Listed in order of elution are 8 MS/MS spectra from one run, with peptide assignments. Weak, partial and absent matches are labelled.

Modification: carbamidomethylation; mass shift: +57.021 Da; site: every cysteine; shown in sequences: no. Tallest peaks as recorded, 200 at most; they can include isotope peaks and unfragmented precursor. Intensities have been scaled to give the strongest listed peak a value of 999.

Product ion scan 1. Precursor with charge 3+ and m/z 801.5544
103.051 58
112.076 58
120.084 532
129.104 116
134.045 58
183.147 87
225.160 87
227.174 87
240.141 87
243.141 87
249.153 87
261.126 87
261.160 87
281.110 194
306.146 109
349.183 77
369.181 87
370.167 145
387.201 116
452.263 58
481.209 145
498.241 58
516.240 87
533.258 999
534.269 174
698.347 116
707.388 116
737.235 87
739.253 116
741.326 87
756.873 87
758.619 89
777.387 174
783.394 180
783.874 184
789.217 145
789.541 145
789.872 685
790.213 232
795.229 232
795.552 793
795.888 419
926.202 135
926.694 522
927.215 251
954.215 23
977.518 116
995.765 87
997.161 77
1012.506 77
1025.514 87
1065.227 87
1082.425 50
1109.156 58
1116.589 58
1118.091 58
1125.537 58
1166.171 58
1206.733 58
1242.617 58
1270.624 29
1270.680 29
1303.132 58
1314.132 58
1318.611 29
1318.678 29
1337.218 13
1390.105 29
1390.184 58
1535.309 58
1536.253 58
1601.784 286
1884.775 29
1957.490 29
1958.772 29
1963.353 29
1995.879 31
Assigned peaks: none made
Proposed sequence: no peptide assigned

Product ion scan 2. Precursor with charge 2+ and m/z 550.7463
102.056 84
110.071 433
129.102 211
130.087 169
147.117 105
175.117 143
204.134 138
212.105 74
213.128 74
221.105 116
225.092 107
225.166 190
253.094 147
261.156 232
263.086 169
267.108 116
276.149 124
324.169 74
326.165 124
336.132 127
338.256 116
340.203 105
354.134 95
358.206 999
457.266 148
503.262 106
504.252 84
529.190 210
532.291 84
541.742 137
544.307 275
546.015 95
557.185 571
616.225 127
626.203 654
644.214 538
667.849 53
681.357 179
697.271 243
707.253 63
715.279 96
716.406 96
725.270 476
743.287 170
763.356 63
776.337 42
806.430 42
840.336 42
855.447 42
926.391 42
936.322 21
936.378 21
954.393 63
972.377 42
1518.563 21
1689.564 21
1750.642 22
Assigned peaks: y2 +GK 204.134, y3 +G 261.156, y6 +RWC 763.356, b5 840.336, y1-H2O 129.102, y1-NH3 130.087, b7-H2O 936.378, precursor-H2O^2 541.742
Proposed sequence: RT[+79.9663]RWCGGK
Certainty: 0.30
Could also be: KICS[+79.9663]SSPNK 0.15; KICSSS[+79.9663]PNK 0.10; another sequence or form 0.45

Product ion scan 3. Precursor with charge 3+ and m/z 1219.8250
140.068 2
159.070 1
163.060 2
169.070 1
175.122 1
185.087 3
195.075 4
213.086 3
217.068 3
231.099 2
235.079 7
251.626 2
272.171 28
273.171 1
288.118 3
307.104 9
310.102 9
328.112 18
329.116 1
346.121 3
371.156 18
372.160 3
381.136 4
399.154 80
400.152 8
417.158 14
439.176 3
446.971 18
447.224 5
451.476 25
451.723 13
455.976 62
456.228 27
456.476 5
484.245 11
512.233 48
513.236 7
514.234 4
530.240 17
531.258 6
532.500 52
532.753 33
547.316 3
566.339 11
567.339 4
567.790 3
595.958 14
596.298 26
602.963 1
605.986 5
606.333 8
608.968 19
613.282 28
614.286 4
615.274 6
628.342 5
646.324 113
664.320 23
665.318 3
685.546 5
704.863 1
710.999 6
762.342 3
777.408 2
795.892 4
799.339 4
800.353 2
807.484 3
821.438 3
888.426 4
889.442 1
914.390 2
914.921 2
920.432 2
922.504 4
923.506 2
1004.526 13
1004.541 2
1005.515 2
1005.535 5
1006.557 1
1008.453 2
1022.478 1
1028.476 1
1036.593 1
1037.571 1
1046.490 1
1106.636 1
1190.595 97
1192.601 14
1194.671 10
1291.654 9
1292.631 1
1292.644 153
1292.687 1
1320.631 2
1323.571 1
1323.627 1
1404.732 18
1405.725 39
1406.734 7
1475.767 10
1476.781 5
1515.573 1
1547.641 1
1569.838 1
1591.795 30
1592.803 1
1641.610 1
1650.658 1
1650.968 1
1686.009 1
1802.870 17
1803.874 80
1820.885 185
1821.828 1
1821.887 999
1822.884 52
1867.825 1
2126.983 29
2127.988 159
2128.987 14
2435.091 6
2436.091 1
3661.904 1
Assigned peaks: none made
Proposed sequence: none found

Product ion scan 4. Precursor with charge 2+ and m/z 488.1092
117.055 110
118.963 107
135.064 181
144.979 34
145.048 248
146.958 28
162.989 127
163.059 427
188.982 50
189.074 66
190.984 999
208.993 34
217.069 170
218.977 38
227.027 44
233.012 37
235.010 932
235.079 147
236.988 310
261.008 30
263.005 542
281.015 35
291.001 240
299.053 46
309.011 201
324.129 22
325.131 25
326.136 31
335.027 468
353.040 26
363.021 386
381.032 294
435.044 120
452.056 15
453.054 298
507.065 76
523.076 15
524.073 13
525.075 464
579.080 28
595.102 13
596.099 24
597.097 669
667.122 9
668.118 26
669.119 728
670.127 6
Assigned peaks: none made
Proposed sequence: not identified

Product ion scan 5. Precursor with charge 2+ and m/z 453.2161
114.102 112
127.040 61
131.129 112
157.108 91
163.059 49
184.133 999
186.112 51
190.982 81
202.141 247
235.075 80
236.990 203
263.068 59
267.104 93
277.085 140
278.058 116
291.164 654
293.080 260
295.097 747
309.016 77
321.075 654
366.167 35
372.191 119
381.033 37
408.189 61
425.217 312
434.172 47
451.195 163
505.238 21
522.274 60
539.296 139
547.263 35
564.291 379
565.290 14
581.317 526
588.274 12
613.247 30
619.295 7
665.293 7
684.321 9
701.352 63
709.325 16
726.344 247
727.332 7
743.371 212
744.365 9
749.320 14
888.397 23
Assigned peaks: none made
Proposed sequence: no reliable match

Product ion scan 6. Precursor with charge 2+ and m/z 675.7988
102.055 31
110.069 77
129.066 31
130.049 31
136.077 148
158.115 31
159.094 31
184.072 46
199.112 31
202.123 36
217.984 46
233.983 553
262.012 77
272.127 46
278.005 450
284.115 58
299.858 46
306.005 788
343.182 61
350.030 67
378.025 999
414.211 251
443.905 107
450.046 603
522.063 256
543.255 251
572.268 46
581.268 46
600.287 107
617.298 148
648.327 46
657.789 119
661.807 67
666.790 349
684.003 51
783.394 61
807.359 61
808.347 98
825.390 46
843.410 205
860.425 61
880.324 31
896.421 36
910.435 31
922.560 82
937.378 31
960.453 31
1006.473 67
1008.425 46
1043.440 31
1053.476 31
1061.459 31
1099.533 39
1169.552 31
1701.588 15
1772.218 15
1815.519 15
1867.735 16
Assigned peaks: none made
Proposed sequence: no confident match

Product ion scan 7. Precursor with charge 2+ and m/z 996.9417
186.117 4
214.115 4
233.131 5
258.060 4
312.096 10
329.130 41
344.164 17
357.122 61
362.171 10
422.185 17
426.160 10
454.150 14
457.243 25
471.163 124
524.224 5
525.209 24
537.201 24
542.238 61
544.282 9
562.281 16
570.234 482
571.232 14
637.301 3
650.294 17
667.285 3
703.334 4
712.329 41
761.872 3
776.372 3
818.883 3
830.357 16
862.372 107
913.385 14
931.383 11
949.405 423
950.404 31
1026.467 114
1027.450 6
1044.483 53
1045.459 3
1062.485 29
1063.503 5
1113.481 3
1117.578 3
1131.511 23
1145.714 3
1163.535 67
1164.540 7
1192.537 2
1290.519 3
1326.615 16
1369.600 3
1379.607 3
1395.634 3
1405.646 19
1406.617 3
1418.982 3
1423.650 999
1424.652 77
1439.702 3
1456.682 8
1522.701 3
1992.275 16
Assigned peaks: y13 1423.650, y13^2 712.329, b3 +QVY[+79.9663] 471.163, b4 +V 570.234, b5 +P 667.285, y13-H2O 1405.646, y13-NH3 1406.617, a4 542.238, b4+i 571.232, y13+i 1424.652
Proposed sequence: QVY[+79.9663]VPSM[+15.9949]SPSDIYASPR
Certainty: 0.60
Could also be: another sequence or form 0.40

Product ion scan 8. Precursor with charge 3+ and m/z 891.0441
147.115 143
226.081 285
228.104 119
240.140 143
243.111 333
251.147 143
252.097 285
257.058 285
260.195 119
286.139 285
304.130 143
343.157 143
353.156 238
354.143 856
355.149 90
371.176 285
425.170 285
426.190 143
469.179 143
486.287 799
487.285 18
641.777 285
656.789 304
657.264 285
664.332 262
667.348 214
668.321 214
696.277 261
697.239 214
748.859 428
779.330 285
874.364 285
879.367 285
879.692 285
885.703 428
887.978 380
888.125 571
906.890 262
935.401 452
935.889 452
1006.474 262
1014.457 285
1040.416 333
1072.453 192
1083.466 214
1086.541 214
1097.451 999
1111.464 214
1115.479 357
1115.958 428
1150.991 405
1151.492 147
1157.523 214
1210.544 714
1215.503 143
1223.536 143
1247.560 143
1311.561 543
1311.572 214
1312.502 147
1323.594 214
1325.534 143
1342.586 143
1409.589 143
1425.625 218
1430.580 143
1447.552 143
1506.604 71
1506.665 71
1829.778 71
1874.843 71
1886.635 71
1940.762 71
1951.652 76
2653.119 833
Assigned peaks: y1 +K 147.115, y2 +L 260.195, y4 +PE 486.287, y10 1312.502, y15^2 906.890, y16^2 +G 935.401, y20^2 1115.479, y21^2 +A 1150.991, b2 +QN 243.111, b3 +Q 371.176, b17^2 879.367, y20-CH4SO^2 1083.466, b2-NH3 226.081, b3-H2O 353.156, b3-NH3 354.143, b4-NH3 425.170, b14-NH3 1342.586, b3-NH3+i 355.149, y21^2+i 1151.492
Proposed sequence: QNQASDSAGSTAQIHM[+15.9949]NNM[+15.9949]S[+79.9663]PELK
Certainty: 0.90
Modifications: oxidation on M16, oxidation on M19 and phosphorylation on S20 | Formula: C102H168N33O45PS2 | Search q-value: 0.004 | Order taken from the database: Q1-N2, S5-A8, S10-I14, H15-N17, N18-S20, P21-E22
Probably co-isolated: DAVANTLGM[+15.9949]GGDNTNTSK/2 at m/z 891.40, with b3 286.139, y6 664.332, y11 1097.451, y12 1210.544, y14 1425.625

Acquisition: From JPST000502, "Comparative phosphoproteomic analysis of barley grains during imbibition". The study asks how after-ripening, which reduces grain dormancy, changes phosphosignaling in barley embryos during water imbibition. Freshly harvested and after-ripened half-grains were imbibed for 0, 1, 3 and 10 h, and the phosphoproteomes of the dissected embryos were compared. Conditions of this sample: organism: Hordeum vulgare; strain: Golden Promise; material: embryo; extract: phosphopeptide enrichment (HAMMOC, titania). Proteolytic enzyme: trypsin. Tandem mass spectra were obtained on TripleTOF 5600.